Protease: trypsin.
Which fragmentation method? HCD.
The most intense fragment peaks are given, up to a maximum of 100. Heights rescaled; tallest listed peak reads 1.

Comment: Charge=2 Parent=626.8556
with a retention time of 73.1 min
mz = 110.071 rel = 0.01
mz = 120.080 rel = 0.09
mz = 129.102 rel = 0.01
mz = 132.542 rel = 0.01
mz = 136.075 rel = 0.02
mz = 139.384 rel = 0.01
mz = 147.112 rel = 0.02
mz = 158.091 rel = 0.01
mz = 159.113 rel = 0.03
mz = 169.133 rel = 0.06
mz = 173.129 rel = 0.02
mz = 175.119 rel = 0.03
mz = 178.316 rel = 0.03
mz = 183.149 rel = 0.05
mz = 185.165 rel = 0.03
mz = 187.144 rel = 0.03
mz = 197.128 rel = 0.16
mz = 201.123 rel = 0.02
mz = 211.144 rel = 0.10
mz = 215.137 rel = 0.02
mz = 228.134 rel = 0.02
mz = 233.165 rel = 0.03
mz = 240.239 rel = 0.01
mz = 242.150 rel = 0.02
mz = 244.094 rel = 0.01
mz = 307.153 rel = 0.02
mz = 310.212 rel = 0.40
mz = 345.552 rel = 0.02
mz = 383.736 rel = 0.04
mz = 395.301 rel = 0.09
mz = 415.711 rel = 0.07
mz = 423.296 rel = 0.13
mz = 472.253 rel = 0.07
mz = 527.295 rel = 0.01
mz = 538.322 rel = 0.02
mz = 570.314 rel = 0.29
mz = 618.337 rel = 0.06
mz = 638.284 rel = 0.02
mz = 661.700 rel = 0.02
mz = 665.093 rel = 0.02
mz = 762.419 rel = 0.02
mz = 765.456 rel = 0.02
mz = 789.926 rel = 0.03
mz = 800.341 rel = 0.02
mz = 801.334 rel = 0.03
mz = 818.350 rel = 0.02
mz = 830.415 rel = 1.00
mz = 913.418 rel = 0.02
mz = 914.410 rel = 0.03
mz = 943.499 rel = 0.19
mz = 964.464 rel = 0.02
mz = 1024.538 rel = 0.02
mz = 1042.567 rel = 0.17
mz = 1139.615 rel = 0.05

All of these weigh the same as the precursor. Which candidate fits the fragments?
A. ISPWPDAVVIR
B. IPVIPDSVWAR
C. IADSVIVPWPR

Answer: B

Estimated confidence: almost certain, 99%
Peak annotations: 830.415 = y7, 310.212 = b3, 570.314 = y10^2+, 943.499 = y8, 1042.567 = y9, 197.128 = PV internal, 423.296 = b4, 211.144 = b2, 395.301 = a4, 472.253 = y8^2+, 415.711 = y7^2+, 169.133 = PV-28 internal, 618.337 = y5, 183.149 = a2, 1139.615 = y10, 175.119 = y1, 158.091 = y1-17